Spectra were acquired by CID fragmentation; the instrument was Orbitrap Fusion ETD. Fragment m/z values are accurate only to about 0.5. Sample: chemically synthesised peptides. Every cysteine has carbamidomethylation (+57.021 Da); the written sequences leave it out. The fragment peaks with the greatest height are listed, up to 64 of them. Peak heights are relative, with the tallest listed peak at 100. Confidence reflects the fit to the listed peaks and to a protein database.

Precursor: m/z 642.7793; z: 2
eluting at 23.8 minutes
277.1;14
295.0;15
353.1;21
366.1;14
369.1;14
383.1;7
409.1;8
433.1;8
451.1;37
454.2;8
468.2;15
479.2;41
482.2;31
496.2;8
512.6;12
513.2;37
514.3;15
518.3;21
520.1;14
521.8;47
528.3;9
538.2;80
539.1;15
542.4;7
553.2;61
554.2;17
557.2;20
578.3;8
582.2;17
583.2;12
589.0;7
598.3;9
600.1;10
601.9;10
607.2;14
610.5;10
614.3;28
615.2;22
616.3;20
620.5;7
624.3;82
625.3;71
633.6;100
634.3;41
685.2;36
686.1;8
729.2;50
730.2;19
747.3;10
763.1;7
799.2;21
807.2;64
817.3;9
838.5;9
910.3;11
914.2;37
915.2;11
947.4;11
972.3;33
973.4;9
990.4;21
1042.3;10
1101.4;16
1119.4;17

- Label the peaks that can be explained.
  295.0 y2+ +EM(+15.99)
451.1 y3+ +R
538.2 y4+ +S
685.2 y5+ +F
799.2 y6+ +N
914.2 y7+ +D
1042.3 y8+ +Q
521.8 y8++
578.3 y9++ +L
600.1 b5+
747.3 b6+ +F
990.4 b8+ +SR
1119.4 b9+ +E
433.1 y3-H2O+
520.1 y4-H2O+
353.1 b3-H2O+
468.2 b4-H2O+
582.2 b5-H2O+
729.2 b6-H2O+
817.3 b7-NH3+
972.3 b8-H2O+
1101.4 b9-H2O+
633.6 parent-H2O++
539.1 y4+ isotope
686.1 y5+ isotope
915.2 y7+ isotope

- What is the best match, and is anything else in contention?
  ELQDNFSREM(+15.99) - very strong